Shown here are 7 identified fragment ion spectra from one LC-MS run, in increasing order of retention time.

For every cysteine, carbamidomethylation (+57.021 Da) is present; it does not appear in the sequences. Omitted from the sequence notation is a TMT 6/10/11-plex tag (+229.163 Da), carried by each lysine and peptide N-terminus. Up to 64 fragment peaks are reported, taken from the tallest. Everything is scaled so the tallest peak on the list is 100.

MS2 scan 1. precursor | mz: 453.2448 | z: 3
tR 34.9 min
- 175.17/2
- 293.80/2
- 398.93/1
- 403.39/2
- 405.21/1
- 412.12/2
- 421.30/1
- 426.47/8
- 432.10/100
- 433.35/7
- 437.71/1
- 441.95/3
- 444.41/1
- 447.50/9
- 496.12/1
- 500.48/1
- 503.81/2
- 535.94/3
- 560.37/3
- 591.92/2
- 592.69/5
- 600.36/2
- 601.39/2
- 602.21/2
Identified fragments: 432.10 -> b5++, 447.50 -> parent-H2O+++, 592.69 -> b8++, 535.94 -> b7++, 293.80 -> b3++, 175.17 -> y1+
Possible sequences:
  RAEM(+15.99)EHALR (probable, 95%)
Mods: oxidation on M4; Calculated mass: 1356.7135 Da; Cleavages seen: 4 of 8; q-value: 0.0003; Protein match: 60S ribosomal protein L36 (PAPYR_3021, A0ABQ8UQQ6); Position in protein: 79-87; Protein's organism: Paratrimastix pyriformis; Measured neutral mass: 1356.713 Da

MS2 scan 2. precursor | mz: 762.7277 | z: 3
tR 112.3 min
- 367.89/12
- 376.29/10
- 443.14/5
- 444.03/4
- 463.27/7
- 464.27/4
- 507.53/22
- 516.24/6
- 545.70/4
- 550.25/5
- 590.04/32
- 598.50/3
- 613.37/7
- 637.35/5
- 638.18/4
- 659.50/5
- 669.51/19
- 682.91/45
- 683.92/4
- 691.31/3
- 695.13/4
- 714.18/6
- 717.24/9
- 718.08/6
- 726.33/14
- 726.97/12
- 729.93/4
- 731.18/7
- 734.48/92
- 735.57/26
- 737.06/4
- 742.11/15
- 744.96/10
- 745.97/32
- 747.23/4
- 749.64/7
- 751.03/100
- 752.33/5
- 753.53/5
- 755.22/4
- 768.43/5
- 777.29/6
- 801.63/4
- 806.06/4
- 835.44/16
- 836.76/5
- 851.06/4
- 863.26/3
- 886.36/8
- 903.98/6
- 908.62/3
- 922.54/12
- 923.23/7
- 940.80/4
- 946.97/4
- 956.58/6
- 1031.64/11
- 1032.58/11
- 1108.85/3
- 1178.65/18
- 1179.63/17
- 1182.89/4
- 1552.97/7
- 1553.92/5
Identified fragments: 734.48 -> y5+, 682.91 -> b10++, 590.04 -> b9++, 735.57 -> y5+ M+1, 507.53 -> b8-H2O++, 1178.65 -> b9+, 1179.63 -> b9+ M+1, 835.44 -> y6+, 726.33 -> b11++, 367.89 -> y5++, 922.54 -> y7+, 1031.64 -> b8+, 376.29 -> y1+, 463.27 -> y2+, 516.24 -> b8++, 550.25 -> y3+, 637.35 -> y4+, 946.97 -> b16-H2O++
Possible sequences:
  NVADTATEFWSTPSSSK (secure, 99%)
Mods: only the fixed ones; Calculated mass: 2285.1581 Da; Cleavages seen: 9 of 16; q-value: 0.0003; Protein match: Uncharacterized protein (PAPYR_2384, A0ABQ8UR65); Position in protein: 3-19; Protein's organism: Paratrimastix pyriformis; Measured neutral mass: 2285.161 Da

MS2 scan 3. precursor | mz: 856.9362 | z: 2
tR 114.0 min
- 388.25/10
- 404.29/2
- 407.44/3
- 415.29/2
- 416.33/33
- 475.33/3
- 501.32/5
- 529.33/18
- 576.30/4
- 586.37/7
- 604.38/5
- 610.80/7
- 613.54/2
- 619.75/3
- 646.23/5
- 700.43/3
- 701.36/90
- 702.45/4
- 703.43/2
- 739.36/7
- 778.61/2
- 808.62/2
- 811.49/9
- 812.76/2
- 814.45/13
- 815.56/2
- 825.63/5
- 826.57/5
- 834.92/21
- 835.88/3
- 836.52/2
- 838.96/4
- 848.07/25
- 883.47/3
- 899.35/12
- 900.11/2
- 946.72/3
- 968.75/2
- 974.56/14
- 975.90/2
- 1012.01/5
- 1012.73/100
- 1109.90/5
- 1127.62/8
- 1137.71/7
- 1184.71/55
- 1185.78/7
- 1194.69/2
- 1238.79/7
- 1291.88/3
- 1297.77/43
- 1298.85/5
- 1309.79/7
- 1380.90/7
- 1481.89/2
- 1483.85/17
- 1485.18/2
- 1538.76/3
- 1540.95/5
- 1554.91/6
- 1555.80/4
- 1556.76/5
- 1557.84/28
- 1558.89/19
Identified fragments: 1012.73 -> y9+, 701.36 -> b4+, 1184.71 -> y11+, 1297.77 -> y12+, 416.33 -> b1+, 848.07 -> parent-H2O++, 529.33 -> b2+, 974.56 -> b6+, 814.45 -> b5+, 899.35 -> y8+, 388.25 -> a1+, 1127.62 -> y10+, 1137.71 -> b7+, 1380.90 -> b10+, 739.36 -> y7+, 1238.79 -> b8+, 586.37 -> b3+, 1309.79 -> b9+, 1185.78 -> y11+ M+1, 1298.85 -> y12+ M+1, 501.32 -> a2+, 576.30 -> y6+, 702.45 -> b4+ M+1, 1538.76 -> b12+, 475.33 -> y5+, 1291.88 -> b9-H2O+, 1481.89 -> b11+, 404.29 -> y4+, 815.56 -> b5+ M+1
Possible sequences:
  WIGDLCYTAATGR (secure, 99%)
Mods: only the fixed ones; Calculated mass: 1711.8555 Da; Cleavages seen: 12 of 12; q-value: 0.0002; Protein match: Narbonolide/10-deoxymethynolide synthase PikA1 (PAPYR_8948, A0ABQ8U9J5); Position in protein: 5687-5699; Protein's organism: Paratrimastix pyriformis; Measured neutral mass: 1711.858 Da

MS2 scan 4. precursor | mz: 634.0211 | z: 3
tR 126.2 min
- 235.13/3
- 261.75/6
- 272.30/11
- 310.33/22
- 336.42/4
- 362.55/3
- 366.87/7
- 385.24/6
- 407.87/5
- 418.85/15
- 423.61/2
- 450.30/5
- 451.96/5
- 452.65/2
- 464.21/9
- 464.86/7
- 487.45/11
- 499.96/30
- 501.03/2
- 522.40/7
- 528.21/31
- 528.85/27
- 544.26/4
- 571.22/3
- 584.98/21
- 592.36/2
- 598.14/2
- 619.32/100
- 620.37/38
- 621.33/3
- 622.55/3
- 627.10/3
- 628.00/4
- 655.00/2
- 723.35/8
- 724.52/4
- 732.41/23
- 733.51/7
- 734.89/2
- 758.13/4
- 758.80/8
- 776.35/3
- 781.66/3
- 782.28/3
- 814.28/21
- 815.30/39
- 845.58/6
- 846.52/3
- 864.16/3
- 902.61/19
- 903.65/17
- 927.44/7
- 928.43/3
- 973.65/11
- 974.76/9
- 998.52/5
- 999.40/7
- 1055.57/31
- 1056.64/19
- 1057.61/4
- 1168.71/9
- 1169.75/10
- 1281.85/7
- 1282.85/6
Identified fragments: 619.32 -> y5+, 815.30 -> b13++, 620.37 -> y5+ M+1, 1055.57 -> b8+, 528.21 -> b8++, 499.96 -> b7++, 732.41 -> y6+, 310.33 -> y5++, 814.28 -> b5+, 584.98 -> b9++, 902.61 -> y8+, 1056.64 -> b8+ M+1, 487.45 -> y9++, 973.65 -> y9+, 272.30 -> y2+, 464.21 -> b6++, 1168.71 -> b9+, 733.51 -> y6+ M+1, 927.44 -> b6+, 1281.85 -> b10+, 366.87 -> y6++, 1282.85 -> b10+ M+1, 385.24 -> y3+, 845.58 -> y7+, 451.96 -> y8++, 998.52 -> b7+, 846.52 -> y7+ M+1, 928.43 -> b6+ M+1, 423.61 -> y7++
Possible sequences:
  YFGGCIAGIIPHLPR (secure, 99%)
Mods: only the fixed ones; Calculated mass: 1899.0392 Da; Cleavages seen: 8 of 14; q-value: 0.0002; Protein match: Uncharacterized protein (PAPYR_8357, A0ABQ8UE69); Position in protein: 40-54; Protein's organism: Paratrimastix pyriformis; Measured neutral mass: 1899.041 Da

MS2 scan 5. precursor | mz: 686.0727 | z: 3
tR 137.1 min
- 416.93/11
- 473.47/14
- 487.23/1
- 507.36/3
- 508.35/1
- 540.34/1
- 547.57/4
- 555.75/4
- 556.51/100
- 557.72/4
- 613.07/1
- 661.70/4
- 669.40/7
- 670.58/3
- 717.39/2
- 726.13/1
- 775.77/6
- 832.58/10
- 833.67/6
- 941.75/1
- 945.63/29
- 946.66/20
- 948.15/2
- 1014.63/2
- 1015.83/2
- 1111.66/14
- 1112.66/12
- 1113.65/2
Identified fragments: 556.51 -> y10++, 945.63 -> b6+, 946.66 -> b6+ M+1, 473.47 -> b6++, 1111.66 -> y10+, 1112.66 -> y10+ M+1, 416.93 -> b5++, 832.58 -> b5+, 669.40 -> b4+, 833.67 -> b5+ M+1, 547.57 -> y10-H2O++, 661.70 -> b10-H2O++, 717.39 -> y6+, 1014.63 -> y9+, 1015.83 -> y9+ M+1
Possible sequences:
  LIVNYLPPTVTEAQLR (probable, 90%)
Mods: only the fixed ones; Calculated mass: 2055.1931 Da; Cleavages seen: 5 of 15; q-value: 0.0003; Protein match: CRE-EXC-7 protein (PAPYR_4709, A0ABQ8UJL3); Position in protein: 30-45; Protein's organism: Paratrimastix pyriformis; Measured neutral mass: 2055.196 Da

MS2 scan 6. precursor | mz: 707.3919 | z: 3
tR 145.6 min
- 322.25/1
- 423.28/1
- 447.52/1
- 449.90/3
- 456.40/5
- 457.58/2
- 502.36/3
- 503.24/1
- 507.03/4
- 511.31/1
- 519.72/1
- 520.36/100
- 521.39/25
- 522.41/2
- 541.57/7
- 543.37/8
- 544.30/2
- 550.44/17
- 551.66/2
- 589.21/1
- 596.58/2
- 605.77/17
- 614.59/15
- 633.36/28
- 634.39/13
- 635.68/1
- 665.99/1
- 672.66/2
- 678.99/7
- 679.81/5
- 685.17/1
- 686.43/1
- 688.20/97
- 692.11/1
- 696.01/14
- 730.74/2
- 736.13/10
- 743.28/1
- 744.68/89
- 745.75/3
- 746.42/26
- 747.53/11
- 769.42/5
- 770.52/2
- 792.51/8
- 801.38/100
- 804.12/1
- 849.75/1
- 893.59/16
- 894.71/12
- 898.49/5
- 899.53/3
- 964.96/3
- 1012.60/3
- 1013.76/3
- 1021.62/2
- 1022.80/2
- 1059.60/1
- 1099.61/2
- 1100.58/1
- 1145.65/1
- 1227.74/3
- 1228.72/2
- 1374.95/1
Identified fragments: 520.36 -> y4+, 801.38 -> b12++, 688.20 -> b10++, 744.68 -> b11++, 633.36 -> y5+, 746.42 -> y6+, 521.39 -> y4+ M+1, 550.44 -> b8++, 605.77 -> b9-H2O++ or b9-NH3++, 893.59 -> y7+, 614.59 -> b9++, 634.39 -> y5+ M+1, 894.71 -> y7+ M+1, 747.53 -> y6+ M+1, 543.37 -> b3+, 678.99 -> b10-H2O++, 898.49 -> b6+, 456.40 -> b2+, 769.42 -> b5+, 1012.60 -> b7+, 899.53 -> b6+ M+1, 1227.74 -> b9+, 1228.72 -> b9+ M+1, 1021.62 -> y8+, 544.30 -> b3+ M+1, 1099.61 -> b8+, 770.52 -> b5+ M+1, 457.58 -> b2+ M+1, 1100.58 -> b8+ M+1
Possible sequences:
  LLSPEENSQFIIPTFR (secure, 99%)
Mods: only the fixed ones; Calculated mass: 2119.1516 Da; Cleavages seen: 10 of 15; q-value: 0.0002; Protein match: Serine/threonine-protein phosphatase 2A 65 kDa regulatory subunit A beta (PAPYR_3835, A0ABQ8ULQ0); Position in protein: 244-259; Protein's organism: Paratrimastix pyriformis; Measured neutral mass: 2119.154 Da

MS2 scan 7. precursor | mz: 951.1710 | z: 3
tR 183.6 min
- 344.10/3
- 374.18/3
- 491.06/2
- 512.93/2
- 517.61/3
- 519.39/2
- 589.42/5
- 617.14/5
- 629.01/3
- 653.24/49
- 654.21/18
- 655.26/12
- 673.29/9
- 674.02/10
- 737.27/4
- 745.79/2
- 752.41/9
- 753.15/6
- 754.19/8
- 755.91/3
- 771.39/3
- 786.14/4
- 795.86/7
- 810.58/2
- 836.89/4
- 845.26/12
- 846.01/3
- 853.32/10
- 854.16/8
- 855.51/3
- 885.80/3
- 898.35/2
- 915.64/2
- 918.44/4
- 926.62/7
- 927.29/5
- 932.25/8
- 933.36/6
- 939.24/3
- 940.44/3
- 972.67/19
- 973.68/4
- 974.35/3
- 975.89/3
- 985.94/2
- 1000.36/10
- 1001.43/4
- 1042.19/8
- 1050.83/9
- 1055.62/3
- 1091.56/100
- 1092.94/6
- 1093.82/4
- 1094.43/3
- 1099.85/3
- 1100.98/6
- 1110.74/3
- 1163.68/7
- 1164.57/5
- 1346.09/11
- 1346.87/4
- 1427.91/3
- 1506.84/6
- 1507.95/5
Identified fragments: 1091.56 -> b18-H2O++, 653.24 -> y5+, 972.67 -> b8+, 654.21 -> y5+ M+1, 845.26 -> b14++, 1346.09 -> b11+, 1000.36 -> b16++ or y8+, 853.32 -> y7+, 673.29 -> b11++, 752.41 -> y6+, 1050.83 -> b17++, 754.19 -> y12++, 1163.68 -> y9+, 926.62 -> b15++, 1506.84 -> y12+, 1507.95 -> y12+ M+1, 1164.57 -> y9+ M+1, 973.68 -> b8+ M+1, 940.44 -> y15++, 1055.62 -> y17++, 810.58 -> y13++
Possible sequences:
  AAALVSTEPYLPFVYFTVPFM(+15.99)SR (probable, 90%)
Mods: oxidation on M21; Calculated mass: 2850.4869 Da; Cleavages seen: 9 of 22; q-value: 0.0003; Protein match: V-type proton ATPase subunit C (PAPYR_2569, A0ABQ8USQ3); Position in protein: 357-379; Protein's organism: Paratrimastix pyriformis; Measured neutral mass: 2850.491 Da

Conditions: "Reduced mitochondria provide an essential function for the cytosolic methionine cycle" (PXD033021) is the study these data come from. The specimen is from Paratrimastix pyriformis. Sample details: material: cells; tmt channels: differential centrifugation subcellular fractions (LOPIT). Proteins were proteolysed with trypsin. Acquisition: CID on Orbitrap Fusion. Fragment masses are of low resolution, good to about 0.5 m/z.